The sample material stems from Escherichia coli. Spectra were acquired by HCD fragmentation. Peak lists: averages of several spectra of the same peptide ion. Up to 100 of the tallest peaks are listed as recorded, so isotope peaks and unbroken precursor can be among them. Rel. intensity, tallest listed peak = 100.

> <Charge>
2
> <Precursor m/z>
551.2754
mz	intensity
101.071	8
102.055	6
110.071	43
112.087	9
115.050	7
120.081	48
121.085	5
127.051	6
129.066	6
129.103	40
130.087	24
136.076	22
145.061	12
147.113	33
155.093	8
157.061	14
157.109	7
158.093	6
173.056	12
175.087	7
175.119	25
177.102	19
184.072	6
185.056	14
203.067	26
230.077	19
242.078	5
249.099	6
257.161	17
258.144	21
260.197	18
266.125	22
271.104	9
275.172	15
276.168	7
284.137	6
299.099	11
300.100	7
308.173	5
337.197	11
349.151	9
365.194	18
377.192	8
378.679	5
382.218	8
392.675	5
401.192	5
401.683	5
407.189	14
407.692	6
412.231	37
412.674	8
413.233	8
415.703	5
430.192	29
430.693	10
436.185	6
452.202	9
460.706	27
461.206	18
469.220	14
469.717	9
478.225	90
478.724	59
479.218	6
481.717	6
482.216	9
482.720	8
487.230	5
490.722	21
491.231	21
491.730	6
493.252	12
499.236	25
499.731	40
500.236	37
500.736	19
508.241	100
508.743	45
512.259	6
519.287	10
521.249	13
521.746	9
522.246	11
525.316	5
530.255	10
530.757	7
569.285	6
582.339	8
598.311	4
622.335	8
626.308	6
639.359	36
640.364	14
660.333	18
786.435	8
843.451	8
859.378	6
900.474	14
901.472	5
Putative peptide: SNGGFGGIHQK
Posterior probability: 99%
Modifications: none; Elemental formula: C47H72N16O15; Calculated monoisotopic mass: 1100.5363 Da; Intensity explained: 41%; Bond coverage: 9 of 10; Stretches of unproven order: S1-N2
Peak labels: 101.071 -> Imm-Q; 110.071 -> Imm-H; 120.081 -> Imm-F; 121.085 -> Imm-F isotope; 129.103 -> y1-H2O; 130.087 -> y1-NH3; 147.113 -> y1; 184.072 -> b2-H2O; 185.056 -> b2-NH3; 242.078 -> b3-NH3; 257.161 -> y2-H2O; 258.144 -> y2-NH3; 275.172 -> y2; 299.099 -> b4-NH3; 308.173 -> int GIH; 365.194 -> int GGIH; 412.231 -> y3; 413.233 -> y3 isotope; 469.220 -> b10-H2O 2+; 469.717 -> b10-H2O 2+ isotope; 478.225 -> b10 2+; 478.724 -> b10 2+ isotope; 479.218 -> b10 2+ 2nd isotope; 525.316 -> y4; 582.339 -> y5; 622.335 -> y6-NH3; 639.359 -> y6; 640.364 -> y6 isotope; 786.435 -> y7; 843.451 -> y8; 900.474 -> y9; 901.472 -> y9 isotope